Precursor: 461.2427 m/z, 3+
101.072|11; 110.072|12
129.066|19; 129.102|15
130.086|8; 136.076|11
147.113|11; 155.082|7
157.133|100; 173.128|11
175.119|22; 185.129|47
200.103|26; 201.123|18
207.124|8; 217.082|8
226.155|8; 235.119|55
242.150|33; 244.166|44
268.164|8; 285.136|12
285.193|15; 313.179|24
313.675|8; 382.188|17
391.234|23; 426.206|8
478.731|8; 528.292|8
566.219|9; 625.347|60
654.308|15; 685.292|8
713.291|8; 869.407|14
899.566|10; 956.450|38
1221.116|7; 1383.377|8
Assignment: LAGALSEDPHFPK
P(correct): 0.99
Mods: none | Formula: C63H96N16O19 | Explained intensity: 83% | Cleavages seen: 9 of 12 | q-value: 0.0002
Assignments: 101.07 is internal-AG-28; 110.07 is imm. H; 129.07 is internal-AG; 129.10 is y1-18; 130.09 is y1-17; 147.11 is y1; 157.13 is a2; 173.13 is internal-LS-28; 185.13 is b2; 200.10 is internal-AGA; 201.12 is internal-LS; 207.12 is internal-PH-28; 217.08 is internal-SE; 226.16 is y2-18; 235.12 is internal-PH; 242.15 is b3; 244.17 is y2; 285.14 is internal-HF; 313.18 is y5^2; 382.19 is internal-PHF; 391.23 is y3; 426.21 is y7-18^2; 478.73 is y8^2; 528.29 is y4; 625.35 is y5; 869.41 is y7; 956.45 is y8

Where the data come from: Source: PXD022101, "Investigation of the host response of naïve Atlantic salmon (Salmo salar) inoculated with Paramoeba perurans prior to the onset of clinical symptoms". Organism of origin: Salmo salar. Naive Atlantic salmon were challenged with the amoeba Paramoeba perurans, the cause of amoebic gill disease, and gill and serum were sampled from unchallenged controls and at 2, 3, 4, 7, 9, 11 and 14 days post-inoculation (four fish per timepoint). Label-free proteomics compared each timepoint with naive controls to characterise the early host immune response. This deposit holds serum runs only. Recorded for this sample: material: blood serum. Digestion was done with trypsin. The instrument was Q Exactive, and the fragmentation method was HCD.